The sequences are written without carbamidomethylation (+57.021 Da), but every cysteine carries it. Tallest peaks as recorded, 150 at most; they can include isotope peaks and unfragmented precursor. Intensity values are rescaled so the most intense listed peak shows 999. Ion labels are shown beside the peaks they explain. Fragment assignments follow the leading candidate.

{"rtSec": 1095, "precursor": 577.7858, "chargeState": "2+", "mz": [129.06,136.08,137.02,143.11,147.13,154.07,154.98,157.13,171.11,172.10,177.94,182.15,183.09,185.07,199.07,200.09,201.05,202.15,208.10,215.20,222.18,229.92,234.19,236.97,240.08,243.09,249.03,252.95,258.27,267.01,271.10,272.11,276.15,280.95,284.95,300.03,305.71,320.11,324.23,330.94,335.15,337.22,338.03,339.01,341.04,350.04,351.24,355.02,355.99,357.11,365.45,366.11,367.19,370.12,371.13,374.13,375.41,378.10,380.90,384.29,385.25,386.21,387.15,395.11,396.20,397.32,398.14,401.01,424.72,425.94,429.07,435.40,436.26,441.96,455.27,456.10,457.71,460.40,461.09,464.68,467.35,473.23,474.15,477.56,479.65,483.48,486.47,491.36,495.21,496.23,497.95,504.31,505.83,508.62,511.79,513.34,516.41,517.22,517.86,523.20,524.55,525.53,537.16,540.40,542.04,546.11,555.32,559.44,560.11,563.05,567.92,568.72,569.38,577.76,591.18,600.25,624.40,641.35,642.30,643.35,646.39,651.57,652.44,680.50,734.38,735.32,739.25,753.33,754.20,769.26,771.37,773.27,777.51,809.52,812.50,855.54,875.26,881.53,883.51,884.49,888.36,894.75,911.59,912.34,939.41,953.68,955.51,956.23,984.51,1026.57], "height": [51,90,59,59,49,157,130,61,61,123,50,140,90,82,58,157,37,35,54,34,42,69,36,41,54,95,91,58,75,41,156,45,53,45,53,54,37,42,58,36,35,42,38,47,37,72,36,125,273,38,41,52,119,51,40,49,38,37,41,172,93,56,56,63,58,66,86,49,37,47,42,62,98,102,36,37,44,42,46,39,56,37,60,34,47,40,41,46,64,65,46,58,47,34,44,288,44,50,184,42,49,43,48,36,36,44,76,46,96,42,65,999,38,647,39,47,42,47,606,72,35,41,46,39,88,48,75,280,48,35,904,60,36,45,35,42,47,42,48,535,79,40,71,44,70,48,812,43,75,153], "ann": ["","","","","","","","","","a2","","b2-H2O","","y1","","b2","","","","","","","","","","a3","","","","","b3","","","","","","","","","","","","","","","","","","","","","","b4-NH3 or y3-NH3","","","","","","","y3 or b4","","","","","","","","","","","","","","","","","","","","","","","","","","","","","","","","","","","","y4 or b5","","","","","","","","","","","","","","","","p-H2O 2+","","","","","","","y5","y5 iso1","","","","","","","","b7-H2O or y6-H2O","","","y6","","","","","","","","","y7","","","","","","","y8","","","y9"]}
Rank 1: QAALEEEQAR(+10) (confidence 0.99)
PTMs: a heavy SILAC label on R10
Chemical formula: C40[13C]6H77N11[15N]4O19
Backbone bonds with an ion: 6 of 9
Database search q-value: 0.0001
Protein match: Phosphatidylinositol-binding clathrin assembly protein (PICALM, Q13492)
Residues: 325-334
Neutral mass: 1153.557 Da

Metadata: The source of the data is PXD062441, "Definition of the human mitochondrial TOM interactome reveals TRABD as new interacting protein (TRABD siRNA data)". Source species: Homo sapiens. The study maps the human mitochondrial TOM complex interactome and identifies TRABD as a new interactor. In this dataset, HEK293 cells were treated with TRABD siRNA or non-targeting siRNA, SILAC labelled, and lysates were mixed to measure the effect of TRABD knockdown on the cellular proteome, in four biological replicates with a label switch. SILAC-labelled HEK293 Flp-In T-REx cells, siRNA knockdown for 72 h, equal lysate amounts mixed, urea lysis, reduction/alkylation, tryptic in-solution digestion; Vanquish Neo UHPLC coupled to Orbitrap Ascend Tribrid. The sample: strain: HEK293 Flp-In T-REx; material: whole cell lysate; medium: SILAC DMEM high glucose with 10% dialyzed FBS; time: 72 h after siRNA transfection; silac mix: TRABD siRNA versus non-targeting siRNA. Digest: trypsin. These are HCD spectra acquired on Orbitrap Ascend. MS2 resolution: low (0.5 m/z tolerance).